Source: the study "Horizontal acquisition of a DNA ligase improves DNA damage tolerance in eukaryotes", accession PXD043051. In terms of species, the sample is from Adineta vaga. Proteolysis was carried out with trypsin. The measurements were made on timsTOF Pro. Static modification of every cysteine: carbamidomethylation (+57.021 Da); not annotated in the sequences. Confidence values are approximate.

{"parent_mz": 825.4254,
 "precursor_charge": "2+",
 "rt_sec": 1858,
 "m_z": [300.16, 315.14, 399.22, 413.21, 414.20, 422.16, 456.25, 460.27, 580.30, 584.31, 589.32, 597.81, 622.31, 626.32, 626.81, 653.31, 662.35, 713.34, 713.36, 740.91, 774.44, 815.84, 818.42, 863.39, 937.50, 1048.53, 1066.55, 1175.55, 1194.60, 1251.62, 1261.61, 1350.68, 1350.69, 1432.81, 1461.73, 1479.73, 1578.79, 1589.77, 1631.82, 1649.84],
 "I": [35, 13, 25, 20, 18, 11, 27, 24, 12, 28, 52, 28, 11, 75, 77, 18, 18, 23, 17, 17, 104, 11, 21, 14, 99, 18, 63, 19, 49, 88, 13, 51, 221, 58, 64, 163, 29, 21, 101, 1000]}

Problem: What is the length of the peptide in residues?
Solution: It has 15 residues.

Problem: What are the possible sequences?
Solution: AVEVGQEYGKEALEK
Confidence: 0.99

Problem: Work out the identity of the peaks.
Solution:
  300.16 b3
  399.22 b4
  414.20 int. EVGQ
  456.25 b5
  460.27 y4
  584.31 b6
  589.32 y5
  597.81 y10(2+)
  622.31 b12-H2O(2+)
  626.32 y11(2+)
  626.81 y11(2+) iso1
  713.34 b7
  774.44 y7
  937.50 y8
  1048.53 y9-H2O
  1066.55 y9
  1194.60 y10
  1251.62 y11
  1261.61 b12
  1350.69 y12
  1461.73 y13-H2O
  1479.73 y13
  1578.79 y14
  1649.84 prec

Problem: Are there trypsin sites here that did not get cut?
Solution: Number missed: 1, directly after K10.

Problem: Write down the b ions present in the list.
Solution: b3, b4, b5, b6, b7 and b12.

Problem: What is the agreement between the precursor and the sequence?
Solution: Theoretical m/z = 825.4227, thus error = +3.3 ppm.